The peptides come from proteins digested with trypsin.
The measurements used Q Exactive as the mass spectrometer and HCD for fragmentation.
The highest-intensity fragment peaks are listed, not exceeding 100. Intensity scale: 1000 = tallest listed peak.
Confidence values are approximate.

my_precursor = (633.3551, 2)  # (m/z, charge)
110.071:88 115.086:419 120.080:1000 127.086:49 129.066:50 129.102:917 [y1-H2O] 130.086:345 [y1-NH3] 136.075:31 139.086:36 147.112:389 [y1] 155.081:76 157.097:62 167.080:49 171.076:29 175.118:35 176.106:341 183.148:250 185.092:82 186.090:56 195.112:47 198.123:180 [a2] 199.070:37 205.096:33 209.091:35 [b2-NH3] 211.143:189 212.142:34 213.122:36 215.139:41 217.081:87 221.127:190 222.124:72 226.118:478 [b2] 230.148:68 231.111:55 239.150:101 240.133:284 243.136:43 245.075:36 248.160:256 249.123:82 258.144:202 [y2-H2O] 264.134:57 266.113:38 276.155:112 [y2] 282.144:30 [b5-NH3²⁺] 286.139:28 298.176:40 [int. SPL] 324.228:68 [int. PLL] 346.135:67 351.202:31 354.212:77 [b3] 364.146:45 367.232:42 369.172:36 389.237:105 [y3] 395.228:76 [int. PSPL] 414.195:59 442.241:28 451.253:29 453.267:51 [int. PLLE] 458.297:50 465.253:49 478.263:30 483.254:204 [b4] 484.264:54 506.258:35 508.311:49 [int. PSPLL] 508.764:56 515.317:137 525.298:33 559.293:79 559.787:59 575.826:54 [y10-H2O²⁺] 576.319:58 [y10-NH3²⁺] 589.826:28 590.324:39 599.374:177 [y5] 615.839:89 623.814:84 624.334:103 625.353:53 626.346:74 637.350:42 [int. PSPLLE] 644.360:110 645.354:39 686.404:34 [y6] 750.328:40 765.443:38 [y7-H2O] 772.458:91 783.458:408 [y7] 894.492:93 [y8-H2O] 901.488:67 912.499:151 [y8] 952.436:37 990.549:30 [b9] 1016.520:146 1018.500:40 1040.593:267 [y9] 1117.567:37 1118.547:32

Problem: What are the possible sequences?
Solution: PQKEPSPLLEK [firm]

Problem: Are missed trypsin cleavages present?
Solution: Yes; the enzyme missed 1, after K3.

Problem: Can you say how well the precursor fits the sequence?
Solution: m/z calculated: 633.3586. Resulting error: -5.6 ppm.